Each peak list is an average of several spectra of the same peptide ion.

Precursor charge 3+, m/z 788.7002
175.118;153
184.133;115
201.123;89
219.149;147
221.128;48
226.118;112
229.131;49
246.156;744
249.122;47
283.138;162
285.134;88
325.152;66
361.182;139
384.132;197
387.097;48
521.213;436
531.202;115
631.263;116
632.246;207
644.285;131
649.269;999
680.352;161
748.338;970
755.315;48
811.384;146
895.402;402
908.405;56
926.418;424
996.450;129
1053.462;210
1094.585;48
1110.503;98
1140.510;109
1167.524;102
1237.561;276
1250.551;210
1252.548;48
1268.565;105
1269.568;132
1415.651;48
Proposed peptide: GKGPQLFHM[Oxidation]DPSGTFVQC[Carbamidomethyl]DAR
Assignment confidence: 99%
Could also be: none in contention
Molecular formula: C101H154N30O32S2
Theoretical neutral mass: 2363.0787 Da
Intensity explained: 67%
Cleavages seen: 10 of 20
Order not fixed by the main ion series: G1-D10, S12-G13
Annotation: 175.118 y1, 221.128 int. TF-28, 226.118 b3-17, 229.131 y2-17, 246.156 y2, 249.122 int. TF, 283.138 int. GPQ, 285.134 int. FH, 361.182 y3, 521.213 y4, 631.263 y5-18, 632.246 y5-17, 649.269 y5, 748.338 y6, 895.402 y7, 996.450 y8, 1110.503 b10-17, 1140.510 y10, 1237.561 y11

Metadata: The sample derives from Mus musculus. Fragmentation = HCD.